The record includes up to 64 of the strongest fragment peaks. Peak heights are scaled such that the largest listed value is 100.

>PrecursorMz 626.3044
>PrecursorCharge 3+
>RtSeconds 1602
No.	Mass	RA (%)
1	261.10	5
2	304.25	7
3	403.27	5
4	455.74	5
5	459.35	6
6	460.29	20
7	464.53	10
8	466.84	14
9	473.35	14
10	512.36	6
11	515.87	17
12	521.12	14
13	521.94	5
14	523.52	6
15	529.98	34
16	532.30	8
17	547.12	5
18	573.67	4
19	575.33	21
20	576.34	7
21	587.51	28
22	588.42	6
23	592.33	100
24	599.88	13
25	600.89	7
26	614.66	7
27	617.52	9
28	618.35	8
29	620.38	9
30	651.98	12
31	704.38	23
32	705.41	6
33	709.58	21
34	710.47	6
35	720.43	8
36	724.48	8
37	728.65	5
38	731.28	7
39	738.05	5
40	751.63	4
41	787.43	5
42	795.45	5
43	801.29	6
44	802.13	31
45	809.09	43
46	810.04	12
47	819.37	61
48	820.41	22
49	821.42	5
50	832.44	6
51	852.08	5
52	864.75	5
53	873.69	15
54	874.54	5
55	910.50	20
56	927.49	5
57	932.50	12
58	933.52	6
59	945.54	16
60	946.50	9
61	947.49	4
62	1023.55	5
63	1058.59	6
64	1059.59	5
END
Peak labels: y2 +ER at 304.25 | y3 +V at 403.27 | y4 +G at 460.29 | y5 +D at 575.33 | y6 +E at 704.38 | y7 +D at 819.37 | y8 +L at 932.50 | y8²⁺ at 466.84 | y9²⁺ +L at 523.52 | y13²⁺ at 751.63 | y14²⁺ +D at 809.09 | y15²⁺ +E at 873.69 | b2 +ME at 261.10 | b7 at 832.44 | b8 +L at 945.54 | b8²⁺ at 473.35 | b9 +L at 1058.59 | b9²⁺ at 529.98 | b10²⁺ +D at 587.51 | b11²⁺ +E at 651.98 | b12²⁺ +D at 709.58 | b13²⁺ +G at 738.05 | b14²⁺ +V at 787.43 | b15²⁺ +E at 852.08 | b8-H2O at 927.49 | b8-H2O²⁺ at 464.53 | p-H2O³⁺ at 620.38 | y5 iso1 at 576.34 | y6 iso1 at 705.41 | y7 iso1 at 820.41 | y8 iso1 at 933.52 | b8 iso1 at 946.50 | b9 iso1 at 1059.59
First choice: MEDNKITLLDEDGVER (prob. 99%)
Mods: none
Monoisotopic mass: 1875.8884 Da
Matched intensity: 57%
Bonds covered: 12 of 15
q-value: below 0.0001
Order taken from the database: N4-T7

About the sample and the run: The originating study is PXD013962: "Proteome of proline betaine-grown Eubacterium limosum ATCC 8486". Sample: Eubacterium limosum. The sample: strain: ATCC 8486; material: cells; medium: defined medium with 50 mM proline betaine; treatment: growth substrate proline betaine. The digest was prepared with trypsin. Mass spectrometer used: Orbitrap Fusion. MS2 resolution: low (0.5 m/z tolerance).